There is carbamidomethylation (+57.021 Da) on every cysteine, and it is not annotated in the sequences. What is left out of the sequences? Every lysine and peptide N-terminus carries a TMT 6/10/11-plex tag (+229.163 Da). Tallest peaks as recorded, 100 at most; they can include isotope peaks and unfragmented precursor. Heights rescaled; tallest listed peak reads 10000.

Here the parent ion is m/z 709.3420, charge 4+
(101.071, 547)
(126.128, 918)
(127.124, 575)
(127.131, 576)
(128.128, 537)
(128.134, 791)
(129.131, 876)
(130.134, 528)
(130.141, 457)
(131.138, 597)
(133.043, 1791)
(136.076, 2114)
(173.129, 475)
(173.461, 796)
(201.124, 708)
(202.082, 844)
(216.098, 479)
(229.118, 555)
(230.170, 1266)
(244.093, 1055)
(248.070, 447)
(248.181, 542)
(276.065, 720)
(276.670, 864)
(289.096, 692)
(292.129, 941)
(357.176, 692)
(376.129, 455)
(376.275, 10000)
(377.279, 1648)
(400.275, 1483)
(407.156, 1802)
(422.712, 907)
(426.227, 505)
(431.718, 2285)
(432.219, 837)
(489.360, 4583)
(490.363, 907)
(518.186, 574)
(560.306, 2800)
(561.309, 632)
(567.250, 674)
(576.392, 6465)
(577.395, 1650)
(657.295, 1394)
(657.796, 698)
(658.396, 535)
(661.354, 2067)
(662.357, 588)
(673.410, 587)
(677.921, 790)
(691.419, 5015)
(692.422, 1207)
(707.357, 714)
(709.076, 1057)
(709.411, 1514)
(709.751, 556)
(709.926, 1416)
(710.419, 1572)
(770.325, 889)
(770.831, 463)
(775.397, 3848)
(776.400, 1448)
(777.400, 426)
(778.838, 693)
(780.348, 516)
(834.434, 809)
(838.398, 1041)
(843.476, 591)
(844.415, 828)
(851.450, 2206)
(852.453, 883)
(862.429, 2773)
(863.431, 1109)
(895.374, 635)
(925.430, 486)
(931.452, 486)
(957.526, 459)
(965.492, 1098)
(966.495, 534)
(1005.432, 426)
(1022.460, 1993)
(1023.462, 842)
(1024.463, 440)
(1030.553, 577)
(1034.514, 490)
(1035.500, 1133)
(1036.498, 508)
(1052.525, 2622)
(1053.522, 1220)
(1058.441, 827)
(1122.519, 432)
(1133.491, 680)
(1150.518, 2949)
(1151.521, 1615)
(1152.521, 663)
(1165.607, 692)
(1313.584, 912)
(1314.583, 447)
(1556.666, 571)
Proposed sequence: GLCTNSCQYQDLLSNCDSLK
Certainty: confident, 99%
Alternative assignments: none close
Mods: only the fixed ones | Elemental formula: C111[13C]8H194N30[15N]2O41S3 | Theoretical neutral mass: 2833.3450 Da | Precursor mass error: -2.2 ppm | Explained intensity: 79% | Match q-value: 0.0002 | Protein: Cysteine-rich secretory protein 2 (CRISP2, P16562) | Protein positions: 199-218
Marked peaks: [(101.07, "imm Q"), (126.13, "reporter"), (127.12, "reporter"), (127.13, "reporter"), (128.13, "reporter"), (128.13, "reporter"), (129.13, "reporter"), (130.13, "reporter"), (130.14, "reporter"), (131.14, "reporter"), (133.04, "imm C(cam)"), (136.08, "imm Y"), (173.13, "int. LS-CO"), (201.12, "int. LS"), (202.08, "int. NS"), (216.10, "int. TN"), (229.12, "int. DL"), (230.17, "whole tag"), (244.09, "int. QD"), (248.07, "int. SC"), (276.07, "int. CD"), (289.10, "int. CQ"), (292.13, "int. QY"), (357.18, "int. QDL"), (376.13, "int. CTN"), (376.28, "y1"), (377.28, "y1 isotope"), (400.28, "b2"), (407.16, "int. YQD"), (426.23, "y5(2+)"), (489.36, "y2"), (490.36, "y2 isotope"), (560.31, "b3"), (561.31, "b3 isotope"), (576.39, "y3"), (577.40, "y3 isotope"), (661.35, "b4"), (662.36, "b4 isotope"), (673.41, "y4-H2O"), (691.42, "y4"), (692.42, "y4 isotope"), (775.40, "b5"), (776.40, "b5 isotope"), (777.40, "b5 2nd isotope"), (834.43, "a6"), (844.42, "b6-H2O"), (851.45, "y5"), (852.45, "y5 isotope"), (862.43, "b6"), (863.43, "b6 isotope"), (965.49, "y6"), (966.50, "y6 isotope"), (1005.43, "b7-NH3"), (1022.46, "b7"), (1023.46, "b7 isotope"), (1024.46, "b7 2nd isotope"), (1034.51, "y7-H2O"), (1035.50, "y7-NH3"), (1036.50, "y7-NH3 isotope"), (1052.53, "y7"), (1053.52, "y7 isotope"), (1122.52, "a8"), (1133.49, "b8-NH3"), (1150.52, "b8"), (1151.52, "b8 isotope"), (1152.52, "b8 2nd isotope"), (1165.61, "y8"), (1313.58, "b9"), (1314.58, "b9 isotope"), (1556.67, "b11")]

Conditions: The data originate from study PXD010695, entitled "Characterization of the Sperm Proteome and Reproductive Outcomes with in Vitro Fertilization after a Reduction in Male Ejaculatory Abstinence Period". The sample was sourced from Homo sapiens. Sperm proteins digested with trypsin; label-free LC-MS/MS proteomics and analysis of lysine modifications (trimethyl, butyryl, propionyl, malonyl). Conditions of this sample: material: sperm from semen; clinical group: normal. For digestion, trypsin was used. For these measurements the instrument was Orbitrap Fusion and fragmentation was done by HCD.